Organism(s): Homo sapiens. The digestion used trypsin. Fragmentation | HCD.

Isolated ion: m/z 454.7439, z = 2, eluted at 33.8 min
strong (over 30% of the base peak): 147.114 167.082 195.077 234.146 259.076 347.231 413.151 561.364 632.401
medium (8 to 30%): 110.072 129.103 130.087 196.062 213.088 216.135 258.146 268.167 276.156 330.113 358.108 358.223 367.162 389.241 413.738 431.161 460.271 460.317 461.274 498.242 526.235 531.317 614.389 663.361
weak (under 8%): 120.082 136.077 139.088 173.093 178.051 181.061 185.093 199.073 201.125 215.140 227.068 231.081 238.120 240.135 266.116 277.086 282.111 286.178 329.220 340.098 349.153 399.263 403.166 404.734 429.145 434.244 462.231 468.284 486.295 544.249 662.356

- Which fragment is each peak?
  147.114 [y1+ +K], 234.146 [y2+ +S], 347.231 [y3+ +L], 460.317 [y4+ +I], 561.364 [y5+ +T], 632.401 [y6+ +A], 277.086 [b2+ +EM[Oxidation]], 129.103 [y1-H2O+], 130.087 [y1-NH3+], 216.135 [y2-H2O+], 329.220 [y3-H2O+], 614.389 [y6-H2O+], 213.088 [b2-CH4SO+], 259.076 [b2-H2O+], 330.113 [b3-H2O+], 431.161 [b4-H2O+], 544.249 [b5-H2O+], 173.093 [int(AT)], 201.125 [int(LS)], 215.140 [int(TI)], 268.167 [int(ATI-H2O)], 286.178 [int(ATI)], 399.263 [int(ATIL)]

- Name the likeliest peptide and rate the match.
  EM[Oxidation]ATILSK (confidence 99%)

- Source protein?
  Cyclin-C (CCNC, P24863), residues 249 to 256.

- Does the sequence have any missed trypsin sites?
  Missed sites: 0.

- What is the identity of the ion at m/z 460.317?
  It is y4+ at m/z 460.317: the last 4 residues (ILSK), charge 1+.